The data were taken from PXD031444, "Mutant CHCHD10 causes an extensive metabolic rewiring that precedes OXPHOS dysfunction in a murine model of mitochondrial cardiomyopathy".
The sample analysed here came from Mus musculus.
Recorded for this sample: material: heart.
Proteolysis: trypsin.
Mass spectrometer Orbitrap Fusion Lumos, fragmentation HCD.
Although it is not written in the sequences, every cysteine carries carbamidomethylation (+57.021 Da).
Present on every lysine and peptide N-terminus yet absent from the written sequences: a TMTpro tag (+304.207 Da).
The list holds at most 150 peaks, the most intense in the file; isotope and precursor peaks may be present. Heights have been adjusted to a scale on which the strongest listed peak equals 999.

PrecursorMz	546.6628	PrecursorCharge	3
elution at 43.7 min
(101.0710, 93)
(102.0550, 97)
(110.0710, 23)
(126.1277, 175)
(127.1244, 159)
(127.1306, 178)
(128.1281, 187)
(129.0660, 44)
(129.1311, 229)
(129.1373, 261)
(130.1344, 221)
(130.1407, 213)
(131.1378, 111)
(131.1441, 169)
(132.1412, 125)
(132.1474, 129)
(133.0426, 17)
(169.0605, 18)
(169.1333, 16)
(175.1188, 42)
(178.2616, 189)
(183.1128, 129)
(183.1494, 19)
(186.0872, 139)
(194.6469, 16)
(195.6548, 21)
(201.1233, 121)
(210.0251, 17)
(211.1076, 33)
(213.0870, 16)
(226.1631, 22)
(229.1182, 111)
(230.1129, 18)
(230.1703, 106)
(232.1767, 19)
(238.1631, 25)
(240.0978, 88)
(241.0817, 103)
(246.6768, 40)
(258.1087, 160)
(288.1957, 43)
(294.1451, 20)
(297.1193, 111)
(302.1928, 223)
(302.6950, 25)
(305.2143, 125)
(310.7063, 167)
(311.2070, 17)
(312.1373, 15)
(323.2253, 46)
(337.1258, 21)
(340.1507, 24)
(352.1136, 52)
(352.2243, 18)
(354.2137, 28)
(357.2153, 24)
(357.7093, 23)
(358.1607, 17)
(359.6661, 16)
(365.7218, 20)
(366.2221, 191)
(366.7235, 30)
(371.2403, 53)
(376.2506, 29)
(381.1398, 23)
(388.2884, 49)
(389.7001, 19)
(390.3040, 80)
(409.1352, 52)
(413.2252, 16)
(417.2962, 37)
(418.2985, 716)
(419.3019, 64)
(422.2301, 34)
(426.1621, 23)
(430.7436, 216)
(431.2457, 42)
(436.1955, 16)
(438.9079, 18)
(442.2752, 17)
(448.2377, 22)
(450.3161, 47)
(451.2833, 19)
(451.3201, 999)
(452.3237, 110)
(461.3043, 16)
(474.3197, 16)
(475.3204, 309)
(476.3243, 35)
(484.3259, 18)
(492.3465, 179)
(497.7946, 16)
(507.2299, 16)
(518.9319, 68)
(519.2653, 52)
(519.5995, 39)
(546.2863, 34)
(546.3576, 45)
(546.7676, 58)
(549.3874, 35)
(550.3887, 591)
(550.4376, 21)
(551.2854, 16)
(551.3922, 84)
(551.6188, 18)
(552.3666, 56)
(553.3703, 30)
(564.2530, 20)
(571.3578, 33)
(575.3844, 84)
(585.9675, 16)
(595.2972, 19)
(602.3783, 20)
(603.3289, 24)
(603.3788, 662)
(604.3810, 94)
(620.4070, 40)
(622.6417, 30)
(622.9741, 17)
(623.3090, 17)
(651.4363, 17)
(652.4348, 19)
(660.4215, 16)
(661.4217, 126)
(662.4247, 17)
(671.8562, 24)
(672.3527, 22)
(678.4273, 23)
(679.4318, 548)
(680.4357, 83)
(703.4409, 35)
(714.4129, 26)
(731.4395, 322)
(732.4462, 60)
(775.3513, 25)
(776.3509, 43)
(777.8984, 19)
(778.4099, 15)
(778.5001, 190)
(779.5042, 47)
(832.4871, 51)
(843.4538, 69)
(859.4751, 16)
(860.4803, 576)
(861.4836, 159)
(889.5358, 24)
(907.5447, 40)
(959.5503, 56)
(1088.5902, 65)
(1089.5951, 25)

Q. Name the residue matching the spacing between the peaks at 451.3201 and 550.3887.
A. That is a gap of 99.0686, so it matches valine (V) (residue mass 99.0684).

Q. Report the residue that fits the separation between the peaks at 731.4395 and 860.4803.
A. The gap comes to 129.0408. The residue that fits is glutamate (E), residue mass 129.0426.

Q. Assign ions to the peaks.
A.
- 451.32: y1
- 226.16: y1++
- 550.39: y2
- 679.43: y3
- 778.50: y4
- 907.54: y5
- 418.30: b1
- 475.32: b2
- 603.38: b3
- 731.44: b4
- 860.48: b5
- 959.55: b6
- 1088.59: b7
- 661.42: y3-H2O
- 889.54: y5-H2O
- 714.41: b4-NH3
- 843.45: b5-NH3
- 390.30: a1
- 575.38: a3
- 703.44: a4
- 832.49: a5
- 186.09: int(GQ)
- 201.12: int(EV-CO)
- 211.11: int(EV-H2O)
- 229.12: int(EV)
- 230.11: int(QE-CO)
- 240.10: int(QE-H2O)
- 258.11: int(QE)
- 340.15: int(EVE-H2O)
- 358.16: int(EVE)
- 101.07: immonium Q
- 102.06: immonium E
- 305.21: tag ion
- 126.13: tag reporter
- 127.12: tag reporter
- 127.13: tag reporter
- 128.13: tag reporter
- 129.13: tag reporter
- 129.14: tag reporter
- 130.13: tag reporter
- 130.14: tag reporter
- 131.14: tag reporter
- 131.14: tag reporter
- 132.14: tag reporter
- 132.15: tag reporter
- 419.30: b1 13C
- 452.32: y1 13C
- 476.32: b2 13C
- 551.39: y2 13C
- 604.38: b3 13C
- 662.42: y3-H2O 13C
- 680.44: y3 13C
- 732.45: b4 13C
- 779.50: y4 13C
- 861.48: b5 13C
- 1089.60: b7 13C

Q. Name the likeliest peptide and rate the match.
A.
- IGQQEVEVK (prob. 99%)

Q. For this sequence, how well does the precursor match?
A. The theoretical m/z is 546.6621, which gives an error of +1.3 ppm.

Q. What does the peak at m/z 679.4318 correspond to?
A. m/z 679.4318 = y3; the last 3 residues (EVK), charge 1+.

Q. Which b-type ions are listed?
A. b1, b2, b3, b4, b5, b6 and b7.